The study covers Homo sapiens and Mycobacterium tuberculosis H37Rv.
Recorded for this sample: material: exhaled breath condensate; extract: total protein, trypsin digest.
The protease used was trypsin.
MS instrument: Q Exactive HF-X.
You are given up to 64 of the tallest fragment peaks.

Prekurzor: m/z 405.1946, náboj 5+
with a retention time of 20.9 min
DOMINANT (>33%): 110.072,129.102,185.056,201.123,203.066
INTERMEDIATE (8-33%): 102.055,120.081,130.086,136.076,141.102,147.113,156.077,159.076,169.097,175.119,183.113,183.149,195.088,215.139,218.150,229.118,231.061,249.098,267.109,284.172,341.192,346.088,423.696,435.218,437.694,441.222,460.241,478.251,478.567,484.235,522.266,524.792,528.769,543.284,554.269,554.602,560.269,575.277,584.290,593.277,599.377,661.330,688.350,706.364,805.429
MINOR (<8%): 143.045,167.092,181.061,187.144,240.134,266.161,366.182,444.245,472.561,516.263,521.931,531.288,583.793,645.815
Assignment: LDDDLEHQGGHVLDHGHK
Reliability: confident
Mods: none
Molecular formula: C85H128N28O30
Precursor mass error: +0.7 ppm
Bonds covered: 13 of 17
From protein: Kininogen-1 (KNG1, P01042)
Residues: 479-496
Organism: Homo sapiens
Precursor neutral mass: 2020.937 Da
Fragment assignments: 147.113: y_1+ +K; 284.172: y_2+ +H; 341.192: y_3+ +G; 478.251: y_4+ +H; 593.277: y_5+ +D; 706.364: y_6+ +L; 805.429: y_7+ +V; 528.769: y_10++ +GGH; 661.330: y_12++ +HQ; 441.222: y_12+++; 484.235: y_13+++ +E; 521.931: y_14+++ +L; 560.269: y_15+++ +D; 229.118: b_2+ +LD; 129.102: y_1-H2O+; 130.086: y_1-NH3+; 266.161: y_2-H2O+; 460.241: y_4-H2O+; 688.350: y_6-H2O+; 583.793: y_11-H2O++; 584.290: y_11-NH3++; 201.123: a_2+; 167.092: internal GH-CO; 195.088: internal GH; 203.066: internal DD-CO; 231.061: internal DD; 249.098: internal EH-H2O; 267.109: internal EH; 346.088: internal DDD; 102.055: imm. E; 110.072: imm. H; 522.266: y_14+++ iso1